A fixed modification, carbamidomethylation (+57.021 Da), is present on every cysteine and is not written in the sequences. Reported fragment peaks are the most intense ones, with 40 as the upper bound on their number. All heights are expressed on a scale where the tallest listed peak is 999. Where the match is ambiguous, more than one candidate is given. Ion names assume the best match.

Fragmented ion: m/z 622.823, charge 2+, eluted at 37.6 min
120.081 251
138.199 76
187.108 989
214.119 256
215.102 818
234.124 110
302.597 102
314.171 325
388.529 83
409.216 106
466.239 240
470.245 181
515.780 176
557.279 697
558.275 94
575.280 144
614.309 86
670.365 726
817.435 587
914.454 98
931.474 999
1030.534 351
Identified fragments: 470.245: y4, 557.279: y5 +S, 670.365: y6 +I, 817.435: y7 +F, 409.216: y7^2+, 931.474: y8 +N, 466.239: y8^2+, 1030.534: y9 +V, 515.780: y9^2+, 215.102: b2 +DV, 314.171: b3 +V, 575.280: b5 +NF, 914.454: y8-NH3, 187.108: a2, 614.309: parent-NH3^2+, 214.119: internal VN, 120.081: immonium F
Best match: DVVNFISHGTR
Confidence: very high
Elemental formula: C54H85N17O17
Theoretical neutral mass: 1243.6309 Da
Share of listed intensity explained: 94%
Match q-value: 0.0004
Species: Escherichia coli
Measured neutral mass: 1243.631 Da
Termini: one end was not made by the enzyme
Order taken from the database: D1-V2, H8-R11

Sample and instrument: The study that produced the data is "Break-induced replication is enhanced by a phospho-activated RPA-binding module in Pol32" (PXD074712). The study's record names Escherichia coli and Saccharomyces cerevisiae. Experimental condition: material: recombinant Trx-Pol32 RBM (aa 248-264) fusion protein expressed in E. coli; treatment: in vitro kinase reaction with TAP-tagged Rim11. Proteins were cut into peptides with trypsin. Fragmentation was carried out by HCD, with Orbitrap Exploris 480 as the instrument.